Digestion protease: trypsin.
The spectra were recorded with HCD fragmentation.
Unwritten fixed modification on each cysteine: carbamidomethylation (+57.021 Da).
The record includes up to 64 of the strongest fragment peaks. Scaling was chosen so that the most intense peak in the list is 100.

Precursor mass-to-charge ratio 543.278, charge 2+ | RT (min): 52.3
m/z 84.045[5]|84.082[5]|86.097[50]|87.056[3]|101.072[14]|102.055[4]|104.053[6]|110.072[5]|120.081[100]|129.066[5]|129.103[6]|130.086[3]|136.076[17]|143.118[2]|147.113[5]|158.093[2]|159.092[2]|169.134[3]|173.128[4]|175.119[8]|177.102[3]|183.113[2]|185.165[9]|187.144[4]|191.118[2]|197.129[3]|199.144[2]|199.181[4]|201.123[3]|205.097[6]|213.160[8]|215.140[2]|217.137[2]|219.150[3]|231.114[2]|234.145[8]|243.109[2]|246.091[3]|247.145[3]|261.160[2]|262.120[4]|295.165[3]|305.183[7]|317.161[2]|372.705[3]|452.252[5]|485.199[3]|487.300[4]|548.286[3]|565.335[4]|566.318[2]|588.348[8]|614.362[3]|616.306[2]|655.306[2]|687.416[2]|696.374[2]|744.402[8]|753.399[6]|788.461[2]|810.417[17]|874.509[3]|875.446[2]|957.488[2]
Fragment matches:
y1+	147.113
y2+	234.145
y3+	305.183
y4+	452.252
y5+	565.335
y6+	696.374
y7+	753.399
y8+	810.417
y9+	957.488
b2+	129.066
y1-H2O+	129.103
y1-NH3+	130.086
a2+	101.072
int. FG-CO	177.102
int. FG	205.097
int. GGM	246.091
int. LF	261.160
int. FGG	262.120
immonium K-NH3	84.082
immonium L/I	86.097
immonium M	104.053
immonium F	120.081
Leading candidate: GAFGGMLFASK
Assignment confidence: secure
PTMs: none | Elemental formula: C50H76N12O13S | Monoisotopic mass: 1084.5376 Da | Bonds covered: 9 of 10 | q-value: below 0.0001 | Measured neutral mass: 1084.541 Da | Order taken from the database: G1-A2